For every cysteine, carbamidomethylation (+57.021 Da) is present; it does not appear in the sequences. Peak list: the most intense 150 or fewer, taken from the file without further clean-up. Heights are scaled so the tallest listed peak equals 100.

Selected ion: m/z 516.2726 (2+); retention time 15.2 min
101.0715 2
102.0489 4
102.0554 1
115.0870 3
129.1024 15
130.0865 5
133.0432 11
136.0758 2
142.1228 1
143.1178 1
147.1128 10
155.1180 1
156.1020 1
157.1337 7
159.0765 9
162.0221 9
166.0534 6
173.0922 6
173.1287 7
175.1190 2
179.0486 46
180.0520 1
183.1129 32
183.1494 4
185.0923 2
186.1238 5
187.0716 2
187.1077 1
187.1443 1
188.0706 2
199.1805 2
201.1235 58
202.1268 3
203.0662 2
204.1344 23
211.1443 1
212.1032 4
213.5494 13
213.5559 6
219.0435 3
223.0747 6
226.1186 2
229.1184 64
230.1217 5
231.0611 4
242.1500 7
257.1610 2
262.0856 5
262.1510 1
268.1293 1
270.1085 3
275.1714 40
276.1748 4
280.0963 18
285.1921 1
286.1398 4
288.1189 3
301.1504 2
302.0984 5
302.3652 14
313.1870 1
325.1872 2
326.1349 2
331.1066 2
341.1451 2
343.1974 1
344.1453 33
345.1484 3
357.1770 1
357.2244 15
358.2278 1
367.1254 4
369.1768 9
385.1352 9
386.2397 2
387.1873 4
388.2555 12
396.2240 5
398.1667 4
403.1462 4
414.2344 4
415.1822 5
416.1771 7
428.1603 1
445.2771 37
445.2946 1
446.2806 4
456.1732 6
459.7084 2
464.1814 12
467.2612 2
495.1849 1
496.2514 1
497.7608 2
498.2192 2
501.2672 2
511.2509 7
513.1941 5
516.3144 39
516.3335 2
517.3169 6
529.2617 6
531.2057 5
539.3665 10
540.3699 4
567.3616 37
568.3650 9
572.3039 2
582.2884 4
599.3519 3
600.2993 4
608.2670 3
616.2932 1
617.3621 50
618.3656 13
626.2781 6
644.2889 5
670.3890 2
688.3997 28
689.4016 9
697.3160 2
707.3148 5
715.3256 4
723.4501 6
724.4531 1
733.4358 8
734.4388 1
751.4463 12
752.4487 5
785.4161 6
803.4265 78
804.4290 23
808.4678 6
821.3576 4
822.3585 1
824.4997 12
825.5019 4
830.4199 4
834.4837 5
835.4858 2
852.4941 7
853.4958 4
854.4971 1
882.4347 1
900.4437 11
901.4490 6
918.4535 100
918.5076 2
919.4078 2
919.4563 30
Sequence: IDDATAGLAGK
Posterior probability: 99%
Close rivals: -
Chemical formula: C43H74N12O17
Calculated monoisotopic mass: 1030.5295 Da
Explained intensity: 57%
Bonds covered: 9 of 10
Neutral mass: 1030.531 Da
Annotation: y10 918.4535, y9 803.4265, b2 229.1184, a2 201.1235, y7 617.3621, y3 275.1714, y5 445.2771, b3 344.1453, y10 isotope 919.4563, y8 688.3997, y9 isotope 804.4290, y2 204.1344, y1-H2O 129.1024, y7 isotope 618.3656, y4 388.2555, y10-H2O 900.4437, y1 147.1128, int DA-CO 159.0765, y8 isotope 689.4016, int AGL 242.1500, y9-H2O 785.4161, y10-H2O isotope 901.4490, b7-H2O 626.2781, int AT 173.0922, b7 644.2889, y1-NH3 130.0865, b4 415.1822, y2-H2O 186.1238, int DDA 302.0984, b2 isotope 230.1217, int DDAT 403.1462, y5 isotope 446.2806, a4 387.1873, y3 isotope 276.1748, int DD 231.0611, y7-H2O 599.3519, a2 isotope 202.1268, int DAT-H2O 270.1085, b3 isotope 345.1484, int DAT 288.1189, b5-H2O 498.2192, b3-H2O 326.1349, int DA 187.0716, y3-H2O 257.1610, y8-H2O 670.3890, int ATAG 301.1504, int DD-CO 203.0662, a7 616.2932, int TAGL 343.1974, y2-NH3 187.1077, int AGLA 313.1870

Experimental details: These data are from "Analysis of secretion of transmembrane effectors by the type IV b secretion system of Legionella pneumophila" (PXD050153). Species of origin: Legionella pneumophila. Enzyme used for proteolysis: trypsin. Precursors were fragmented using HCD; instrument: Q Exactive.